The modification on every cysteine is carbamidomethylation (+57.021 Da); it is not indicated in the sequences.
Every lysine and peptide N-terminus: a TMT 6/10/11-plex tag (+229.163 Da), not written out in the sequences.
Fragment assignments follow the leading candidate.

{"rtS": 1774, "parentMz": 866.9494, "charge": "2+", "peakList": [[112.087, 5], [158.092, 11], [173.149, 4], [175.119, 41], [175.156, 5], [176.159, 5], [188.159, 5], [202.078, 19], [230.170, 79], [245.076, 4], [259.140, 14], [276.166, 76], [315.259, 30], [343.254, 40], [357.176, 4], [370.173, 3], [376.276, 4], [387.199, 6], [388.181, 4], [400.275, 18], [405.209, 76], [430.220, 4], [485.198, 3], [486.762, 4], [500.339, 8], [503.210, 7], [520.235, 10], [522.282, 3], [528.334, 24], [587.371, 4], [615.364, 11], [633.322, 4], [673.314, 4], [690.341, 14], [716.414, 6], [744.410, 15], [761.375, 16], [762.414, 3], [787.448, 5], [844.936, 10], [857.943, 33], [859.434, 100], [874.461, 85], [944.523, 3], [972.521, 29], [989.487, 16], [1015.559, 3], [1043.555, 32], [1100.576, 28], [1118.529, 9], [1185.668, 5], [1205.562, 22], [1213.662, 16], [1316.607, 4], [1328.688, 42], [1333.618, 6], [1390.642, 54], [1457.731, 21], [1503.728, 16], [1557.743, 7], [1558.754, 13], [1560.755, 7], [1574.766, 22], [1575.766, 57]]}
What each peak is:
b(6)	859.434
y(8)	874.461
tag ion	230.170
y(3)	405.209
y(2)	276.166
y(13)	1390.642
b(11)	1328.688
y(1)	175.119
b(1)	343.254
p-H2O++	857.943
b(8)	1043.555
a(1)	315.259
b(7)	972.521
b(9)	1100.576
b(3)	528.334
y(11)	1205.562
b(12)	1457.731
b(2)	400.275
y(9)	989.487
y(7)	761.375
b(10)	1213.662
b(5)	744.410
y(6)	690.341
y(2)-NH3	259.140
y(1)-NH3	158.092
b(4)	615.364
y(4)	520.235
y(10)	1118.529
a(3)	500.339
y(4)-NH3	503.210
y(3)-H2O	387.199
a(5)	716.414
y(12)	1333.618
immonium R-NH3	112.087
a(10)	1185.668
y(6)-NH3	673.314
int DLAG	357.176
y(5)	633.322
int ED	245.076
a(4)	587.371
y(3)-NH3	388.181
a(8)	1015.559
a(7)	944.523
Peptide candidates:
1) LGQSEDLAGLN(deam)ETR	confident, 99%
Molecular formula: C69[13C]4H122N19[15N]O28; Calculated mass: 1731.8842 Da; Mass error: +0.0 ppm; Backbone bonds with an ion: 13 of 13; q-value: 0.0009; Precursor neutral mass: 1731.884 Da

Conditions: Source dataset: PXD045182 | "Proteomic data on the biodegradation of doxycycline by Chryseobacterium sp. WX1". The specimen is from Chryseobacterium sp. P567. Experimental condition: strain: WX1; material: cells; time: 24 h; medium: doxycycline degradation medium. The proteins had been digested by trypsin. Setup: Orbitrap Exploris 480, HCD.